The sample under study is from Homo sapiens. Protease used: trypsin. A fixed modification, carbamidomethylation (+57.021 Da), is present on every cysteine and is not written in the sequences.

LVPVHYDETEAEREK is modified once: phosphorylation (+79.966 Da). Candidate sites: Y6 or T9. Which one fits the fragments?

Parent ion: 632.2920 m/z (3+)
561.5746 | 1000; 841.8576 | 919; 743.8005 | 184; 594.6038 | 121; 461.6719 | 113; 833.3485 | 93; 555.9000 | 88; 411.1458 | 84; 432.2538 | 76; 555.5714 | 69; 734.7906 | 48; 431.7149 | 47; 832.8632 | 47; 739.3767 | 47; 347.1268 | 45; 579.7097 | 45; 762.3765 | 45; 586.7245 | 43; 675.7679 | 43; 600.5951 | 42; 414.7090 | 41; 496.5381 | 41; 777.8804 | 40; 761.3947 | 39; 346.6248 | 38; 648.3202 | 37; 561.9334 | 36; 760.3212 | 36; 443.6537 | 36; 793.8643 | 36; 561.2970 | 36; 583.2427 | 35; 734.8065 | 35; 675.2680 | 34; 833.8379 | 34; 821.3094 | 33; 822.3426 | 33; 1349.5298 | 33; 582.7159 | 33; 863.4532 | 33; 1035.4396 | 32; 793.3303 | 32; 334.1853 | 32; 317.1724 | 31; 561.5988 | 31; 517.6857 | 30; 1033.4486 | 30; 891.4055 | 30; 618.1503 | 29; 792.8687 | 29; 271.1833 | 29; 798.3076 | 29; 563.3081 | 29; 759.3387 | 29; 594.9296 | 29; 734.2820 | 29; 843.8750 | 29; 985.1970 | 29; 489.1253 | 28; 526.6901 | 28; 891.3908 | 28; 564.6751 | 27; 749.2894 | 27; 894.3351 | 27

Localization to Y6 is in line with y7++ at 431.7149 and b8 at 1033.4486; localization to T9 is not. The modified site is Y6, giving LVPVHY[Phospho]DETEAEREK.

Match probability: 99%
What each peak is:
334.1853: internal PVH
431.7149: y7++
432.2538: y3
561.2970: y4
561.5746: y13+++
675.2680: y10++
675.7679: y10++ iso1
734.7906: y11-H2O++
743.8005: y11++
793.3303: y12++
832.8632: y13-H2O++
833.3485: y13-NH3++
841.8576: y13++
891.3908: y14++
1033.4486: b8
1349.5298: y10